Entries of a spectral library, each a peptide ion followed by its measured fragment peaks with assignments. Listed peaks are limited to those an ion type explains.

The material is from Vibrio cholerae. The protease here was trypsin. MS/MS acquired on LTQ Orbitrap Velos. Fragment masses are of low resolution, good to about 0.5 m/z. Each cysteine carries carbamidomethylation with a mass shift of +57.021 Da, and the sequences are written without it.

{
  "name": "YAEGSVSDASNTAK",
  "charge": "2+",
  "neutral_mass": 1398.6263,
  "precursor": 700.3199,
  "ions": [[234.90, 97, "b2"], [363.99, 77, "b3"], [421.08, 62, "b4"], [433.12, 63, "y4"], [490.05, 60, "b5-H2O"], [508.23, 90, "b5"], [520.16, 165, "y5"], [574.20, 141, "y6-NH3 or y12-H2O++"], [583.18, 333, "y12++"], [589.17, 209, "b6-H2O"], [591.25, 110, "y6"], [619.01, 211, "y13++"], [691.17, 999, "parent-H2O++"], [706.18, 61, "y7"], [793.25, 842, "y8"], [794.23, 315, "y8 isotope"], [809.27, 71, "b8"], [880.33, 68, "b9"], [892.32, 317, "y9"], [893.34, 122, "y9 isotope"], [949.33, 58, "b10-H2O"], [979.33, 140, "y10"], [980.36, 85, "y10 isotope"], [1036.35, 345, "y11"], [1037.53, 105, "y11 isotope"], [1165.45, 134, "y12"], [1166.56, 58, "y12 isotope"]]
}
Certainty: 99%